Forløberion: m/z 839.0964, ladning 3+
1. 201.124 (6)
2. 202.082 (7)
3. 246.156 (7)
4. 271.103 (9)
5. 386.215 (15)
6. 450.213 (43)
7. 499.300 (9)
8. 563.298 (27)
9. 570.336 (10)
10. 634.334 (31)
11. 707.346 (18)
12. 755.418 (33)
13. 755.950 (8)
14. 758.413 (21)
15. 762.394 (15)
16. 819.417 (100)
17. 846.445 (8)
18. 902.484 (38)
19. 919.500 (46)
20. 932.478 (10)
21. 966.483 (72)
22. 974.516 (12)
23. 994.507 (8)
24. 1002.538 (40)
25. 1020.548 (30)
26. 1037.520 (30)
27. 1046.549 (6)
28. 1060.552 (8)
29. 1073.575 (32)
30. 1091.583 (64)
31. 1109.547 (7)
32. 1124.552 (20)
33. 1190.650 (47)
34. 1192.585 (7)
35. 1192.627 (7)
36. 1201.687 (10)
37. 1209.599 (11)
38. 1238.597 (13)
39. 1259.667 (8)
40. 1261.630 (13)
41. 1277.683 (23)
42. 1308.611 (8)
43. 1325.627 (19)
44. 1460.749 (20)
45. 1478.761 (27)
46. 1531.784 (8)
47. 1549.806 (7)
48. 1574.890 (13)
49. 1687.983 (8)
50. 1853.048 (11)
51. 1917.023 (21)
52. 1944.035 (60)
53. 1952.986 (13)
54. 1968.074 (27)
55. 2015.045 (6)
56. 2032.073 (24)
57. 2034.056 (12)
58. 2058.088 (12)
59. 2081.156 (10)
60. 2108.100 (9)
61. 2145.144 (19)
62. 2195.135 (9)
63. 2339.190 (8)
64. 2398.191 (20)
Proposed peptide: DIGGAHGVLVTAVSNSAFGQAIGM[Oxidation]AR
Confidence: 99%
Not ruled out: n/a
Elemental formula: C107H175N33O35S; Explained intensity: 71%; Bonds covered: 15 of 25; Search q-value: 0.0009; Observed mass: 2514.267 Da; Order not shown by the fragments: D1-V8, L9-V10, G23-M24, A25-R26
Ion assignments:
y8+	819.417
y9+	966.483
b12+	1091.583
b13+	1190.650
b10+	919.500
y4+	450.213
b11-H2O+	1002.538
y9-CH4SO+	902.484
y8-CH4SO+	755.418
b12-H2O+	1073.575
y6+	634.334
b11+	1020.548
y10+	1037.520
b16+	1478.761
y5+	563.298
b14+	1277.683
y11+	1124.552
b16-H2O+	1460.749
y13+	1325.627
b8+	707.346
y7+	762.394
y4-CH4SO+	386.215
b21+	1952.986
y12+	1238.597
y13-CH4SO+	1261.630
b20-H2O++	932.478
y6-CH4SO+	570.336
y5-CH4SO+	499.300
b14-H2O+	1259.667
b17-H2O+	1531.784
y11-CH4SO+	1060.552
y13-NH3+	1308.611
y2+	246.156
internal-SN	202.082
b17+	1549.806
a2+	201.124

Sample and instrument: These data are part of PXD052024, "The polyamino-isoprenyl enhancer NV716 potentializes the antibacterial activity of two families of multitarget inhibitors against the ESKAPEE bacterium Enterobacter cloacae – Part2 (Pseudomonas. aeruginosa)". The biological material was derived from Pseudomonas aeruginosa BWHPSA046. Recorded for this sample: strain: PAO1; material: total cell lysate; extract: streptavidin enrichment of desthiobiotin-clicked proteins. Enzyme used for proteolysis: trypsin. The mass spectrometer was Q Exactive Plus. Where isotope peaks gave a fragment's charge, it was converted to its singly charged m/z.